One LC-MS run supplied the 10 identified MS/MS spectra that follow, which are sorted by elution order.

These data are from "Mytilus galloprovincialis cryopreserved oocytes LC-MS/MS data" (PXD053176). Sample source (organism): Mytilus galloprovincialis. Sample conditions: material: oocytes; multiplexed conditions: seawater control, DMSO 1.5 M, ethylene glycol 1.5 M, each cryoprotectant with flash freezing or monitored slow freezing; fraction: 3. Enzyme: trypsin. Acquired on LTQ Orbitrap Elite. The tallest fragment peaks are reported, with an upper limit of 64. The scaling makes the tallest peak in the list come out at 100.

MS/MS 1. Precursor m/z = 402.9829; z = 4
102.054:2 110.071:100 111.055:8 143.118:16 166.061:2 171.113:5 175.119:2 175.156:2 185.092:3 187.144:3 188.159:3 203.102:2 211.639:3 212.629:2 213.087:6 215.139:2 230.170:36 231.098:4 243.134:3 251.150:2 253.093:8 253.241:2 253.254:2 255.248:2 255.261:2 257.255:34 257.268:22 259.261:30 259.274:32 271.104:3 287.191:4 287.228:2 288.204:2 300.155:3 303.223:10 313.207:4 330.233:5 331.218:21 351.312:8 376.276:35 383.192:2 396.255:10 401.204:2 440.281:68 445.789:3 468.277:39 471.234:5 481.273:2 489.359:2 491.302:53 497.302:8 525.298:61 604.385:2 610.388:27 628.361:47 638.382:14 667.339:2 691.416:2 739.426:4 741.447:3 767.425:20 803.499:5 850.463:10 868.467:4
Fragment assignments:
- H immonium, 110.071
- a(2), 440.281
- b(3), 525.298
- y(2), 491.302
- y(3), 628.361
- b(2), 468.277
- cleaved tag, 230.170
- y(1), 376.276
- a(4), 610.388
- b(1), 331.218
- b(5), 767.425
- internal GI-CO, 143.118
- b(4), 638.382
- a(1), 303.223
- b(6)-H2O, 850.463
- internal HD, 253.093
- a(3), 497.302
- internal ET-H2O, 213.087
- internal GI, 171.113
- a(5), 739.426
- b(6), 868.467
- internal ET, 231.098
- internal TI-CO, 187.144
- y(4), 741.447
- internal GIE, 300.155
- internal IE, 243.134
- E immonium, 102.054
- internal TI, 215.139
- internal ET-CO, 203.102
- internal GIET, 401.204
- internal IH, 251.150
Peptide matches:
1) (+229.16)-THGIETIHDK(+229.16): very strong, 99%
Neutral mass: 1607.902 Da

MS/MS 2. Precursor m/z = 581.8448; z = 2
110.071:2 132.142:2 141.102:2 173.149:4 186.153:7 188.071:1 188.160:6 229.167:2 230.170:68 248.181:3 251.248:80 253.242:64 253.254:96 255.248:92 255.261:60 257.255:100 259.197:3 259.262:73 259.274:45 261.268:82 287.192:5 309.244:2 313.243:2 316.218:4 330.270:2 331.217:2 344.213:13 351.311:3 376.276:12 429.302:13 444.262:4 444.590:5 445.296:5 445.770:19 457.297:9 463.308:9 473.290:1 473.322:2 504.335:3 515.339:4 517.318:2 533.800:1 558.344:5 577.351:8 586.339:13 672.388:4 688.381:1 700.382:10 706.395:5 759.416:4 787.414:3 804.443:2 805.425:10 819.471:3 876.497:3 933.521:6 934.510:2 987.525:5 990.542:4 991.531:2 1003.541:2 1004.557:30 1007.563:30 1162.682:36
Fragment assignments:
- cleaved tag, 230.170
- prec, 1162.682
- b(4), 586.339
- b(2), 344.213
- a(3), 429.302
- y(1), 376.276
- b(5), 700.382
- b(3), 457.297
- y(2), 463.308
- y(3), 577.351
- y(4), 706.395
- b(1), 287.192
- y(2)-H2O, 445.296
- a(4), 558.344
- a(6), 759.416
- a(5), 672.388
- a(2), 316.218
- b(6), 787.414
- y(6), 876.497
- y(5), 819.471
- a(1), 259.197
- y(4)-H2O, 688.381
Peptide matches:
1) (+229.16)-GGLENSK(+229.16): strong, 90%
Protein match: cystathionine gamma-lyase (AM593_02859, A0A3L5TR45)
Neutral mass: 1161.675 Da

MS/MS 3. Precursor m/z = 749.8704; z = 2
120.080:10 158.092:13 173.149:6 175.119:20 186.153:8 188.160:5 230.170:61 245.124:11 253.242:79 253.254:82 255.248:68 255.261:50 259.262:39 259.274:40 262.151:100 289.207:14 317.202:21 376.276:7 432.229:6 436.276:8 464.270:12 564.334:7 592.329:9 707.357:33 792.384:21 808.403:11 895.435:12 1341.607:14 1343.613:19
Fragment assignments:
- y(2), 262.151
- cleaved tag, 230.170
- b(4), 707.357
- y(7), 792.384
- b(1), 317.202
- y(1), 175.119
- a(1), 289.207
- y(1)-NH3, 158.092
- b(2), 464.270
- b(6), 895.435
- y(2)-NH3, 245.124
- b(5), 808.403
- F immonium, 120.080
- b(3), 592.329
- a(2), 436.276
- a(3), 564.334
Peptide matches:
1) (+229.16)-SFQDTSLNDSR: very strong, 99%
Protein match: Plastin-3 (MGAL_10B016256, A0A8B6C763)
Neutral mass: 1497.726 Da

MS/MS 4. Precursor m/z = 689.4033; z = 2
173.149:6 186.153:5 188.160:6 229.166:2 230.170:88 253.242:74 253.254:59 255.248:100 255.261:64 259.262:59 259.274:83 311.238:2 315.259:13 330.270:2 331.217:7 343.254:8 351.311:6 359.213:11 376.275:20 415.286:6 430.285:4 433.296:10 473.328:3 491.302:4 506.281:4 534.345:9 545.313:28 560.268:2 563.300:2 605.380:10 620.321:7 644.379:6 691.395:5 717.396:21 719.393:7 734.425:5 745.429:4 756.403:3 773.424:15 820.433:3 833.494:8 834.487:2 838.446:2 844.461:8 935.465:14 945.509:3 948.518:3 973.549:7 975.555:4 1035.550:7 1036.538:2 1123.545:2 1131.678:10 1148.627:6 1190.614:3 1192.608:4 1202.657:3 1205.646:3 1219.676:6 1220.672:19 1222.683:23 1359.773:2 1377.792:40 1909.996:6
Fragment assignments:
- cleaved tag, 230.170
- prec, 1377.792
- b(3), 545.313
- y(5)-NH3, 717.396
- y(1), 376.275
- b(5), 773.424
- a(1), 315.259
- y(2), 433.296
- y(4), 605.380
- y(3), 534.345
- b(1), 343.254
- y(6), 833.494
- b(6), 844.461
- y(8), 1035.550
- b(4), 644.379
- y(2)-H2O, 415.286
- y(5), 734.425
- a(5), 745.429
- b(2), 430.285
- b(7), 945.509
- y(7), 948.518
Peptide matches:
1) (+229.16)-LSDVEATGK(+229.16): very strong, 99%
Protein match: Dihydrolipoamide acetyltransferase component of pyruvate dehydrogenase complex (MGAL_10B015372, A0A8B6H9P5)
Neutral mass: 1376.792 Da

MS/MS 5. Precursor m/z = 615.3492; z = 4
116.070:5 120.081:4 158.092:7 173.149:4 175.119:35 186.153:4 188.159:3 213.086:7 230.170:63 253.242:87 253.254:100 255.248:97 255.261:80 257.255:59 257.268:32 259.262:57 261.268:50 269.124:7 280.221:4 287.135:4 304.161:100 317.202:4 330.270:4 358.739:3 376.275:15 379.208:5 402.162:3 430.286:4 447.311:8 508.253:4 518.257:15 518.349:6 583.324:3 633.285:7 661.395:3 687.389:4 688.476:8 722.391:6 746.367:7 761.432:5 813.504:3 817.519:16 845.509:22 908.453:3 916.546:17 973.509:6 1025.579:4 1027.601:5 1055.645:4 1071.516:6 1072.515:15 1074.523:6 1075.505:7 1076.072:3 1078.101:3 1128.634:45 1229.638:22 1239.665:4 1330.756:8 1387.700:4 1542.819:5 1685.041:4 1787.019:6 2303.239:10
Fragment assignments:
- y(2), 304.161
- cleaved tag, 230.170
- b(6), 1128.634
- y(1), 175.119
- b(3), 845.509
- b(4), 916.546
- a(3), 817.519
- y(4), 518.257
- a(2), 688.476
- y(9), 1330.756
- y(1)-NH3, 158.092
- y(6), 746.367
- y(5), 633.285
- y(11), 1542.819
- y(2)-NH3, 287.135
- y(3)-NH3, 402.162
- b(13)++, 1078.101
- b(2)++, 358.739
Peptide matches:
1) (+229.16)-K(+229.16)EEAPDINK(+229.16)LDVDER: very strong, 99%
Protein match: peptidylprolyl isomerase (MGAL_10B054611, A0A8B6D5D3)
Neutral mass: 2457.368 Da

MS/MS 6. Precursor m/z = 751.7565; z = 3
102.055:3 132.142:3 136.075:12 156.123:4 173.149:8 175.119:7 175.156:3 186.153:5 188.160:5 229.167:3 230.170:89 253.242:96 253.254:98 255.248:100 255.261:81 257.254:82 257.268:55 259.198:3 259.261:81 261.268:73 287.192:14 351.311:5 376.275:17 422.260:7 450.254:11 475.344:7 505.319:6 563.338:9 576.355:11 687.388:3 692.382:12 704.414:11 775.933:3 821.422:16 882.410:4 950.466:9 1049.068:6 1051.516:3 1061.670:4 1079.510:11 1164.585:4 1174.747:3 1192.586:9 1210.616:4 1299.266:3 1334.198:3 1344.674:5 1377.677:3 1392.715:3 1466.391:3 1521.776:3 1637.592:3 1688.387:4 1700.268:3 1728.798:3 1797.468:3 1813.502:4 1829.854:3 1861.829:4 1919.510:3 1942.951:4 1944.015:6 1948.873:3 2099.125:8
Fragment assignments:
- cleaved tag, 230.170
- y(1), 376.275
- b(5), 821.422
- b(1), 287.192
- Y immonium, 136.075
- b(4), 692.382
- b(7), 1079.510
- b(2), 450.254
- y(4), 704.414
- y(3), 576.355
- b(3), 563.338
- b(8), 1192.586
- b(6), 950.466
- a(2), 422.260
- y(2), 505.319
- y(5), 1061.670
- y(4)-NH3, 687.388
- a(7), 1051.516
- y(6), 1174.747
- E immonium, 102.055
- a(1), 259.198
Peptide matches:
1) (+229.16)-GYLEEEEIK(+229.16)QAEK(+229.16): very strong, 99%
Protein match: Cation-transporting ATPase 13A1 (MGAL_10B069168, A0A8B6DZJ4)
Neutral mass: 2252.248 Da

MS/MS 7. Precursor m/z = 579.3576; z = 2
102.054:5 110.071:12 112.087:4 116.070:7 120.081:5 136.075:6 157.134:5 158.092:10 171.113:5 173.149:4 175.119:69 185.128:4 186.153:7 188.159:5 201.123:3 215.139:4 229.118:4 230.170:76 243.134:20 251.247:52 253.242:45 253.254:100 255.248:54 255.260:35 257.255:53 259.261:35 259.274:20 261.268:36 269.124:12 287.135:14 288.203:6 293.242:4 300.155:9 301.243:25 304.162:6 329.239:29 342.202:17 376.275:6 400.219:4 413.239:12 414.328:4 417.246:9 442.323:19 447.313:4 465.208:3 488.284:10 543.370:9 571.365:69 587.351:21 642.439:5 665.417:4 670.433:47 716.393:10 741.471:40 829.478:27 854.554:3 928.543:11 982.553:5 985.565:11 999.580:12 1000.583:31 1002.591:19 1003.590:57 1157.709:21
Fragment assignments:
- cleaved tag, 230.170
- b(3), 571.365
- y(1), 175.119
- b(4), 670.433
- b(5), 741.471
- b(1), 329.239
- y(7), 829.478
- a(1), 301.243
- prec, 1157.709
- y(5), 587.351
- b(2), 442.323
- internal IEV, 342.202
- y(2)-NH3, 287.135
- internal IEVA, 413.239
- y(6), 716.393
- y(4), 488.284
- y(1)-NH3, 158.092
- a(3), 543.370
- internal EVA, 300.155
- y(3), 417.246
- y(2), 304.162
- a(4), 642.439
- E immonium, 102.054
- R-NH3 immonium, 112.087
- a(2), 414.328
- y(3)-NH3, 400.219
- b(6), 854.554
Peptide matches:
1) (+229.16)-VIEVAIER: very strong, 99%
Protein match: Glutamine synthetase (MGAL_10B038405, A0A8B6F225)
Neutral mass: 1156.701 Da

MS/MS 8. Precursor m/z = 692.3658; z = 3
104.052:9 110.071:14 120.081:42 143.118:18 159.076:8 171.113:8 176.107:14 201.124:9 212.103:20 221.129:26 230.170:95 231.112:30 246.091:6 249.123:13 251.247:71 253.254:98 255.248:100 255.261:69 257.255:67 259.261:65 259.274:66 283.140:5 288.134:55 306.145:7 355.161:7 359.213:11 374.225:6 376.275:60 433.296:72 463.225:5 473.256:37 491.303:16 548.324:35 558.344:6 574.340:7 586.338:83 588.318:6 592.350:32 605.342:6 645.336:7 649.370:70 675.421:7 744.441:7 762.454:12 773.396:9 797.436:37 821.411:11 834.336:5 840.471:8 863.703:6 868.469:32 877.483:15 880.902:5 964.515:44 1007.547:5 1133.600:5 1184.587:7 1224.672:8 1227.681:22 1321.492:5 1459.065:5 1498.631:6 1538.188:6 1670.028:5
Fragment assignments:
- cleaved tag, 230.170
- b(3), 586.338
- y(1), 376.275
- b(2), 473.256
- b(5), 797.436
- y(3), 592.350
- b(6), 868.469
- y(2), 491.303
- M immonium, 104.052
- a(6), 840.471
- b(9), 1184.587
- y(3)-H2O, 574.340
- a(3), 558.344
Peptide matches:
1) (+229.16)-QDLPNAMNAAEVTDK(+229.16): very strong, 98%
Protein match: ADP-ribosylation factor (MGAL_10B071477, A0A8B6D2T4)
Neutral mass: 2074.076 Da

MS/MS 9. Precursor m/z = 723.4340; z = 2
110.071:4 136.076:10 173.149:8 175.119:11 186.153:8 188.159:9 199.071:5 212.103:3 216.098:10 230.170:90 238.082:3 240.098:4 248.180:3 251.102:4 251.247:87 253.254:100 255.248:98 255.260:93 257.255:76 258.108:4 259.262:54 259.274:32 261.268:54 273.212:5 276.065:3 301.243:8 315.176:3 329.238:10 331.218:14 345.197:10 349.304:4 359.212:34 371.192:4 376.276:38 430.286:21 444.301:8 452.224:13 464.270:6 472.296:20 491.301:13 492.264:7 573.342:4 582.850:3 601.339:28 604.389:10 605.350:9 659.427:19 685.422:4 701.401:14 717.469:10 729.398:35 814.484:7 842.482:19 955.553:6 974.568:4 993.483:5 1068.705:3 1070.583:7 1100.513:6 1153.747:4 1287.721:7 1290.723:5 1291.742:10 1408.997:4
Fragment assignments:
- cleaved tag, 230.170
- y(1), 376.276
- b(4), 729.398
- b(1), 359.212
- b(3), 601.339
- b(2), 472.296
- b(5), 842.482
- a(1), 331.218
- a(4), 701.401
- y(2), 491.301
- y(3), 604.389
- y(4), 717.469
- a(2), 444.301
- a(5), 814.484
- b(7), 1070.583
- y(6), 974.568
- a(3), 573.342
- internal IEQ, 371.192
Peptide matches:
1) (+229.16)-EIEQLIDK(+229.16): very strong, 99%
Protein match: FGFR1 oncogene partner 2 homolog (MGAL_10B082178, A0A8B6HID7)
Neutral mass: 1444.853 Da

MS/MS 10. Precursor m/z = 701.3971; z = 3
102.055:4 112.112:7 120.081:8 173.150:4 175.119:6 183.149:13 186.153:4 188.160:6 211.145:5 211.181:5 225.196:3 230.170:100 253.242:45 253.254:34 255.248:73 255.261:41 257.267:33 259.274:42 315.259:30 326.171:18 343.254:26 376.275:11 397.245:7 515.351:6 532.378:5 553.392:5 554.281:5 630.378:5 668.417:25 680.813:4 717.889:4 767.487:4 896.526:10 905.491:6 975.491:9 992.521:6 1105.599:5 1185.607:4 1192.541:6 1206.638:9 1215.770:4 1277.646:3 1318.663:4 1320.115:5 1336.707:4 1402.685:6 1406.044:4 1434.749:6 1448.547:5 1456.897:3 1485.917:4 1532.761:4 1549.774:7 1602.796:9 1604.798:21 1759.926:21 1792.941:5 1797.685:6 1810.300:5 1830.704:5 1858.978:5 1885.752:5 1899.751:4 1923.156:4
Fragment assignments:
- cleaved tag, 230.170
- a(1), 315.259
- b(1), 343.254
- b(4), 668.417
- y(13), 1759.926
- internal PLD, 326.171
- y(1), 376.275
- b(6), 896.526
- y(6)-NH3, 975.491
- y(8), 1206.638
- y(11), 1549.774
- y(2)-NH3, 515.351
- y(10), 1434.749
- y(5), 905.491
- y(6), 992.521
- b(3), 553.392
- y(7), 1105.599
- y(2), 532.378
- y(3)-NH3, 630.378
- internal PLDVE, 554.281
- b(5), 767.487
- y(9)-NH3, 1318.663
- y(11)-NH3, 1532.761
- E immonium, 102.055
- y(10)++, 717.889
Peptide matches:
1) (+229.16)-LPLDVETLSEEDRK(+229.16): very strong, 99%
Protein match: Large subunit ribosomal protein L55 (MGAL_10B051633, A0A8B6H8J2)
Neutral mass: 2101.169 Da